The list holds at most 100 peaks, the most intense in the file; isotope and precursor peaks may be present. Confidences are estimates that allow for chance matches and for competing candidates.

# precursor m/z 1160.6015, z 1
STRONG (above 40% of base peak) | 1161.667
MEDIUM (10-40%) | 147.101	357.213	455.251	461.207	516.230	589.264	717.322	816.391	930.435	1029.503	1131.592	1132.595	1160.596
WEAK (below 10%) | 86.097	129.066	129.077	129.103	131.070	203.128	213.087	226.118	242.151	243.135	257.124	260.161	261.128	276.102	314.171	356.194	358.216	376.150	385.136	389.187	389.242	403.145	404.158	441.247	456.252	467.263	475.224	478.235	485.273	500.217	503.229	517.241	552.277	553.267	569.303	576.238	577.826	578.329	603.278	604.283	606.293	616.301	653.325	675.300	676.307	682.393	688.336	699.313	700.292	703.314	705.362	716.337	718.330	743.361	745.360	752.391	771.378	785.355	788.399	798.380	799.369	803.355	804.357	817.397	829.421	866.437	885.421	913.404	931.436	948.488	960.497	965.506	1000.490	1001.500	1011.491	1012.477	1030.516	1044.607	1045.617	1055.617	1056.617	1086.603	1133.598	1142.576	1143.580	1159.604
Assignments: b3 +AEL = 314.171 | b4 +M[Oxidation] = 461.207 | b5 +Q = 589.264 | b6 +Q = 717.322 | b7 +V = 816.391 | b8 +N = 930.435 | b9 +V = 1029.503 | b6-64 = 653.325 | b6-18 = 699.313 | b6-17 = 700.292 | b7-64 = 752.391 | b7-18 = 798.380 | b7-17 = 799.369 | b8-64 = 866.437 | b8-17 = 913.404 | b9-64 = 965.506 | b9-18 = 1011.491 | b9-17 = 1012.477 | a7 = 788.399 | prec-17 = 1143.580 | prec = 1160.596 | int. QQV = 356.194 | int. LM[Oxidation]Q = 389.187 | int. M[Oxidation]QQ = 404.158 | int. QVNV = 441.247 | int. M[Oxidation]QQV = 503.229 | int. LM[Oxidation]QQ = 517.241 | L/I immonium = 86.097 | b6 isotope = 718.330 | b7 isotope = 817.397 | b8 isotope = 931.436
Likeliest peptide: AELM[Oxidation]QQVNVL (confidence 0.99)
Calculated monoisotopic mass: 1159.5907 Da | Mass error: +3.0 ppm | Explained intensity: 37% | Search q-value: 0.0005 | Source protein: Microtubule-associated protein RP/EB family member 1 (MAPRE1, Q15691) | Precursor neutral mass: 1159.594 Da
Looks chimeric with: AEPDYVQPQL, charge 1, m/z 1159.56; its peaks: y2 = 260.161 | y3 = 357.213 | y4 = 485.273 | b6 = 675.300 | b7 = 803.355

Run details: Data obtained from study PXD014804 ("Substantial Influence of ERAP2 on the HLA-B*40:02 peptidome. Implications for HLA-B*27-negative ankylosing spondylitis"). The sample is from Homo sapiens. The peptides under study were measured in the absence of a protease digestion step. Which instrument and fragmentation? Q Exactive and HCD.